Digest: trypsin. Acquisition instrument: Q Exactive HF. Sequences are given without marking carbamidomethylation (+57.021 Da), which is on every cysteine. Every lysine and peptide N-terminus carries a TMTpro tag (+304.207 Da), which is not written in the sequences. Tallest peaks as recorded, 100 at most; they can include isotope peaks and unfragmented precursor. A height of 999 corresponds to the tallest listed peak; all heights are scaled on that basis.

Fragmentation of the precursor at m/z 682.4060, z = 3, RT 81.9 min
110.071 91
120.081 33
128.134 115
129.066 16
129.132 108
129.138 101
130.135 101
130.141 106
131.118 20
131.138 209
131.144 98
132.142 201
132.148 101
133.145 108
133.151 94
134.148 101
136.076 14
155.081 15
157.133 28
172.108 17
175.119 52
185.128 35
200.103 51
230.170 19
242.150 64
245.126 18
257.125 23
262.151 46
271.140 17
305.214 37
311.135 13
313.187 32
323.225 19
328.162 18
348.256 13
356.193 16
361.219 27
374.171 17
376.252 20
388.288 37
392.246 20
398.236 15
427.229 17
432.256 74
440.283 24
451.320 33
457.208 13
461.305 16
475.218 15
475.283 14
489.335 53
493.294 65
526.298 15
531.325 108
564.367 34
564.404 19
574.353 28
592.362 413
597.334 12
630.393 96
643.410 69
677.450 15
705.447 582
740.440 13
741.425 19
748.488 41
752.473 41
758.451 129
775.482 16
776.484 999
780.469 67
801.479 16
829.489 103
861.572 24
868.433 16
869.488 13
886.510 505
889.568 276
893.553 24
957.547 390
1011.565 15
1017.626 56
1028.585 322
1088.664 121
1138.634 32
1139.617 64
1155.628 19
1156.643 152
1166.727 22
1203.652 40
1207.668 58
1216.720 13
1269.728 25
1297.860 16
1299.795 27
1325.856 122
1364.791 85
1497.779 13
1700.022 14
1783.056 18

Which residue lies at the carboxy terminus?
R = arginine.

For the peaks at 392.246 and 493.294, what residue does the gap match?
Between the peaks lies a gap of 101.048, matching threonine (T), for which the residue mass is 101.048.

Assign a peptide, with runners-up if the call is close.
{"STVLALQAAGAQVVAVSR": "99%"}

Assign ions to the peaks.
y1	175.119
y2	262.151
y3	361.219
y4	432.256
y5	531.325
y6	630.393
y7	758.451
y8	829.489
y9	886.510
y10	957.547
y11	1028.585
y12	1156.643
y13	1269.728
b1	392.246
b2	493.294
b3	592.362
b4	705.447
b5	776.484
b6	889.568
b7	1017.626
b8	1088.664
b10	1216.720
y2-NH3	245.126
y3-H2O 2+	172.108
y7-H2O	740.440
y7-NH3	741.425
y9-NH3	869.488
y11-NH3	1011.565
y12-H2O	1138.634
y12-NH3	1139.617
b2-H2O	475.283
b3-H2O	574.353
a3	564.367
a4	677.450
a5	748.488
a6	861.572
internal-AG	129.066
internal-LA-CO	157.133
internal-LA	185.128
internal-QA	200.103
internal-LQ	242.150
internal-GAQ	257.125
internal-QAA	271.140
internal-ALQ	313.187
internal-QAAG	328.162
internal-GAQV	356.193
whole tag	305.214
tag reporter	128.134
tag reporter	129.132
tag reporter	129.138
tag reporter	130.135
tag reporter	130.141
tag reporter	131.138
tag reporter	131.144
tag reporter	132.142
tag reporter	132.148
tag reporter	133.145
tag reporter	133.151
tag reporter	134.148

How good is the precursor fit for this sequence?
Calculation gives m/z 682.4061, hence an error of -0.2 ppm.